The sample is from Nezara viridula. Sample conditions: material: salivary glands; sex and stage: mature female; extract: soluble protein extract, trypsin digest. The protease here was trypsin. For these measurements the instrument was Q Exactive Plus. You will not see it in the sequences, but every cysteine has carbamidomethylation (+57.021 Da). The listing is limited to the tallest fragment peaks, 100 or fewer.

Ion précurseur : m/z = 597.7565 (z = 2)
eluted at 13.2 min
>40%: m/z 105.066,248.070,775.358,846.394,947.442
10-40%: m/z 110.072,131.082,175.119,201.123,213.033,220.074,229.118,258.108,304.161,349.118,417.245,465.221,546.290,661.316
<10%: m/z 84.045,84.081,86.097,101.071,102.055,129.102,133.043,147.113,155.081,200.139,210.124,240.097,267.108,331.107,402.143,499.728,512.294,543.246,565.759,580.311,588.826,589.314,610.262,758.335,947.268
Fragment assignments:
mz,ion
175.12,y1 +R
304.16,y2 +E
417.25,y3 +I
546.29,y4 +E
661.32,y5 +D
775.36,y6 +N
846.39,y7 +A
947.44,y8 +T
248.07,b2 +SC
349.12,b3 +T
758.34,y6-NH3
465.22,y8-H2O^2
331.11,b3-H2O
402.14,b4-H2O
220.07,a2
84.05,imm E-H2O
86.10,imm L/I
102.06,imm E
133.04,imm C(cam)
Putative IDs:
1. SCTANDEIER (99%)
Modified residues: only the fixed ones
Chemical formula: C45H75N15O21S
Theoretical neutral mass: 1193.4983 Da
Precursor error: +0.2 ppm
Explained intensity: 61%
Bond coverage: 8 of 9